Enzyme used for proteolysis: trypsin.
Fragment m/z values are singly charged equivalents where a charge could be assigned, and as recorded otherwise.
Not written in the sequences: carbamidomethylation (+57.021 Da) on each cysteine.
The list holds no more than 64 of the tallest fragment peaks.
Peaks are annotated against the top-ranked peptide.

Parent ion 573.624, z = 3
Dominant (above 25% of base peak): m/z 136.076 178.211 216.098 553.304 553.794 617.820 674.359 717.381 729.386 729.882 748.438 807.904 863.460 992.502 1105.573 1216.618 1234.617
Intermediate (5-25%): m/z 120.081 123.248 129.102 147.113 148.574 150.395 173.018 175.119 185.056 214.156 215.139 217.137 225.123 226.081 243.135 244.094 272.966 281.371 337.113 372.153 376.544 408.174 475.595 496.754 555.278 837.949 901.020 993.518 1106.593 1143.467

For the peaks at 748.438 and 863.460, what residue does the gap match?
Gap 115.022: aspartate (D), residue mass 115.027.

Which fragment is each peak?
y(1)	175.119
internal-LE-28	215.139
a(2)	216.098
internal-LE-18	225.123
b(2)-18	226.081
internal-LE	243.135
b(2)	244.094
b(3)	372.153
y(9)^2	496.754
y(10)^2	553.304
y(11)^2	617.820
y(12)^2	674.359
y(13)-18^2	729.386
y(13)-17^2	729.882
y(7)	748.438
y(8)	863.460
y(9)	992.502
y(10)	1105.573
y(11)-18	1216.618
y(11)	1234.617

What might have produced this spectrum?
NEQLELEDSSSALKR [99%]

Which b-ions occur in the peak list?
b2 and b3.

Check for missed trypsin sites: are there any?
1, C-terminal to K14.

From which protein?
Structural maintenance of chromosomes protein (LOC113499145, A0A7E5W3U5, Trichoplusia ni), residues 787 to 801.

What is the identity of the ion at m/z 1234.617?
Ion y(11) is the peak at m/z 1234.617: the last 11 residues (ELEDSSSALKR), charge 1+.